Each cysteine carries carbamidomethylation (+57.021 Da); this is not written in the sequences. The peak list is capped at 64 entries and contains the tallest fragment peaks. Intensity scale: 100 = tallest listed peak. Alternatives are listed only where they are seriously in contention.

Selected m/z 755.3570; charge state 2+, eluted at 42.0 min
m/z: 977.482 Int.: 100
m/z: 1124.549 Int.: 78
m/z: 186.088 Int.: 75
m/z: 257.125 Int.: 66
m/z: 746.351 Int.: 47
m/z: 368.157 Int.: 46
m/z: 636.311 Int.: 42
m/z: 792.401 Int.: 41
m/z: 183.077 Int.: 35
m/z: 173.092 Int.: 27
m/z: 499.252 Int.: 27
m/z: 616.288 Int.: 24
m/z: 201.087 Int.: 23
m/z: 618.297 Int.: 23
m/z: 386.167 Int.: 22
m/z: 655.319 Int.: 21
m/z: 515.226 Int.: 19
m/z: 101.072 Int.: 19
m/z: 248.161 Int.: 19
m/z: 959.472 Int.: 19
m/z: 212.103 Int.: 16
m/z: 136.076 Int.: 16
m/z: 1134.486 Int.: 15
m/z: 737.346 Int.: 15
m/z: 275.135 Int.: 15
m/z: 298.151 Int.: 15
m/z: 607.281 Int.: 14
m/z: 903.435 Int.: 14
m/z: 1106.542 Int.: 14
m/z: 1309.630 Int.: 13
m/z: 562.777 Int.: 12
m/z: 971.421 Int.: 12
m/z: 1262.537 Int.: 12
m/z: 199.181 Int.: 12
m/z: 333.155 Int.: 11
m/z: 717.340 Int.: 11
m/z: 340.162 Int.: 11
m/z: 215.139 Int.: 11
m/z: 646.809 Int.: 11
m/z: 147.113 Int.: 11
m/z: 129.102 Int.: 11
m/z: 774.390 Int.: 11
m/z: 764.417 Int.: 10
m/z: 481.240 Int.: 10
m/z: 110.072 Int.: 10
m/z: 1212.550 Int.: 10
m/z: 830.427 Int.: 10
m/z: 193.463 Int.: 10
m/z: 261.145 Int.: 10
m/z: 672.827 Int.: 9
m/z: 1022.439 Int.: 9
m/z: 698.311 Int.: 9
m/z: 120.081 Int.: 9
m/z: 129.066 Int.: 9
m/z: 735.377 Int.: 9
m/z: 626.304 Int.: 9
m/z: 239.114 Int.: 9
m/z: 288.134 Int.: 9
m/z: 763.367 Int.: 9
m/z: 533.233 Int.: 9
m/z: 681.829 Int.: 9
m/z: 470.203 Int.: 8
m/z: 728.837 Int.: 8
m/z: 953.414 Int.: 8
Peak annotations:
y2: 261.145
y4: 499.252
y5: 636.311
y6: 735.377
y7: 792.401
y9: 977.482
y10: 1124.549
y10(2+): 562.777
y12: 1309.630
y12(2+): 655.319
b2: 201.087
b4: 386.167
b5: 533.233
b13(2+): 681.829
y4-H2O: 481.240
y5-H2O: 618.297
y7-H2O: 774.390
y8-NH3: 903.435
y9-H2O: 959.472
y10-H2O: 1106.542
y12-NH3(2+): 646.809
b2-H2O: 183.077
b4-H2O: 368.157
b5-H2O: 515.226
b12-H2O(2+): 616.288
b13-H2O(2+): 672.827
a2: 173.092
prec-H2O(2+): 746.351
internal-AG: 129.066
internal-GQ: 186.088
internal-TL: 215.139
internal-HT: 239.114
internal-AGQ: 257.125
internal-GQF: 333.155
immonium Q: 101.072
immonium H: 110.072
immonium F: 120.081
Proposed sequence: EAGQFGQGVHHTLE (0.99)
Mods: none; Molecular formula: C65H96N20O22; Calculated mass: 1508.7008 Da; Precursor mass error: -0.9 ppm; From protein: Suprabasin (SBSN, Q6UWP8); Residues: 454-467; Precursor neutral mass: 1508.699 Da; Order not fixed by the main ion series: E1-A2, G3-Q4, G6-Q7, H11-T12

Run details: Taxon: Homo sapiens. How were the ions fragmented? By HCD.